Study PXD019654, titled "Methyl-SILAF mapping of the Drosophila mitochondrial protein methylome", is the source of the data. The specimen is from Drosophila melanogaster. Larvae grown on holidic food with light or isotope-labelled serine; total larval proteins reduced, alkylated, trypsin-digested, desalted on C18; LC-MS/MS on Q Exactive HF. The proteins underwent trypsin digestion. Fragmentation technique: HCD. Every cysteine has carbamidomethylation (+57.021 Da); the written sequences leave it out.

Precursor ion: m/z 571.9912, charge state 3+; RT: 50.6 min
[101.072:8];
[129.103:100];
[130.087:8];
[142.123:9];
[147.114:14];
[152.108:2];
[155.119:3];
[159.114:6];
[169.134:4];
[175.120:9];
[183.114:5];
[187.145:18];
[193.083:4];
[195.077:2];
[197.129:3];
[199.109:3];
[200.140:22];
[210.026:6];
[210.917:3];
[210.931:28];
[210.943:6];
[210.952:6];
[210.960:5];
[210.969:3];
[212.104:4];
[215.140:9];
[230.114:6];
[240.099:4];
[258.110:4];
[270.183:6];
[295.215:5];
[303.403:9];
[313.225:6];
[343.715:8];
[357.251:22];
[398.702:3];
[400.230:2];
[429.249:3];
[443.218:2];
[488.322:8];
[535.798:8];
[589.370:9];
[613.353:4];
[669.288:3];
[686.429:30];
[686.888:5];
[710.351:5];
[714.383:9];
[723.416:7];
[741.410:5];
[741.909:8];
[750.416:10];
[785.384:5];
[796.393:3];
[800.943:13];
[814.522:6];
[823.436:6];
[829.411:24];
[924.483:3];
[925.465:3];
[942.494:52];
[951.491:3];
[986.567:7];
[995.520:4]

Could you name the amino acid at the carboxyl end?
R, arginine.

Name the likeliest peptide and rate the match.
LTQEQKGDKPTTIVR (confidence 99%)

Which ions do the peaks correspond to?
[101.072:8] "imm. Q";
[129.103:100] "unassigned";
[130.087:8] "unassigned";
[142.123:9] "unassigned";
[147.114:14] "unassigned";
[152.108:2] "unassigned";
[155.119:3] "unassigned";
[159.114:6] "unassigned";
[169.134:4] "unassigned";
[175.120:9] "y_1";
[183.114:5] "unassigned";
[187.145:18] "a_2";
[193.083:4] "unassigned";
[195.077:2] "unassigned";
[197.129:3] "b_2-H2O";
[199.109:3] "unassigned";
[200.140:22] "unassigned";
[210.026:6] "unassigned";
[210.917:3] "unassigned";
[210.931:28] "unassigned";
[210.943:6] "unassigned";
[210.952:6] "unassigned";
[210.960:5] "unassigned";
[210.969:3] "unassigned";
[212.104:4] "unassigned";
[215.140:9] "b_2";
[230.114:6] "unassigned";
[240.099:4] "unassigned";
[258.110:4] "unassigned";
[270.183:6] "unassigned";
[295.215:5] "unassigned";
[303.403:9] "unassigned";
[313.225:6] "unassigned";
[343.715:8] "y_6 2+";
[357.251:22] "unassigned";
[398.702:3] "unassigned";
[400.230:2] "unassigned";
[429.249:3] "int(KGDK)";
[443.218:2] "unassigned";
[488.322:8] "y_4";
[535.798:8] "unassigned";
[589.370:9] "y_5";
[613.353:4] "y_11-NH3 2+";
[669.288:3] "unassigned";
[686.429:30] "y_6";
[686.888:5] "unassigned";
[710.351:5] "unassigned";
[714.383:9] "unassigned";
[723.416:7] "unassigned";
[741.410:5] "y_13-H2O 2+";
[741.909:8] "y_13-NH3 2+";
[750.416:10] "y_13 2+";
[785.384:5] "unassigned";
[796.393:3] "unassigned";
[800.943:13] "y_14 2+";
[814.522:6] "y_7";
[823.436:6] "unassigned";
[829.411:24] "unassigned";
[924.483:3] "unassigned";
[925.465:3] "unassigned";
[942.494:52] "unassigned";
[951.491:3] "unassigned";
[986.567:7] "y_9";
[995.520:4] "unassigned"
Likely also present: AKLDNNEPLK [z=2] - y_1 147.114, b_2 200.140, b_3 313.225, y_3 357.251, y_6 714.383, b_7 785.384, y_7 829.411, y_8 942.494, b_9 995.520